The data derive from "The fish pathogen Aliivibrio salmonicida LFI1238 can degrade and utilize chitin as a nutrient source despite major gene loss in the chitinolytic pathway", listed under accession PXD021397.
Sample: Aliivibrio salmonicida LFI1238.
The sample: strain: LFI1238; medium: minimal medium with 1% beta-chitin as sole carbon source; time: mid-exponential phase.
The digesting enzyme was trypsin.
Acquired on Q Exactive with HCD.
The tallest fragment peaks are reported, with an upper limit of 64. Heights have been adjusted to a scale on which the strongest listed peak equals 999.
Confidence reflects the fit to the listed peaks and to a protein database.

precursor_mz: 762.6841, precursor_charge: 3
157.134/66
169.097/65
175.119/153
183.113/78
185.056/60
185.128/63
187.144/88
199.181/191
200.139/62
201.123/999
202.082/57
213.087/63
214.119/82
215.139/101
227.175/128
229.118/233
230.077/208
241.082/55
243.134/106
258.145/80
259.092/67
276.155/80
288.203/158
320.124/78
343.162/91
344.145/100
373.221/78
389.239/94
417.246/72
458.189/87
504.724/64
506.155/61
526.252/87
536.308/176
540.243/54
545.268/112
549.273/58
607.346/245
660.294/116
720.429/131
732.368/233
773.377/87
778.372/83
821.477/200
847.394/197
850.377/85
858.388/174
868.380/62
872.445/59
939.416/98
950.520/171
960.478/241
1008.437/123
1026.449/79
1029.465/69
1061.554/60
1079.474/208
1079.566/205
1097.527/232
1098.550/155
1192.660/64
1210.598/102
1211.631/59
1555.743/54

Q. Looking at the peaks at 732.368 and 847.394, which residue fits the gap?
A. They sit 115.026 apart, and that matches aspartate (D) (residue mass 115.027).

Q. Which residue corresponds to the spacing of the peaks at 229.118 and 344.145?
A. The gap is 115.027, which matches aspartate (D), residue mass 115.027.

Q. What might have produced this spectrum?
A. DIDNIC[Carbamidomethyl]SEELHLDWEELR
P(correct): 99%

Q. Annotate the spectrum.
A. y1 175.119; y2 288.203; y3 417.246; y5 732.368; y6 847.394; y7 960.478; y8^2 549.273; y12 1555.743; y12^2 778.372; y13^2 858.388; y16^2 1029.465; b2 229.118; b3 344.145; b4 458.189; a2 201.123; internal-DN-CO 202.082; internal-EL-CO 215.139; internal-DN 230.077; internal-EE-H2O 241.082; internal-EL 243.134; internal-EE 259.092; internal-IDN 343.162; internal-C[Carbamidomethyl]SEE 506.155
Apparently also in the isolation window: IIGIDLGTTNSC[Carbamidomethyl]VAVLDGDTPR/3 at m/z 763.06, with b2 227.175; y3 373.221; y5 545.268; y6 660.294; y7 773.377; y8 872.445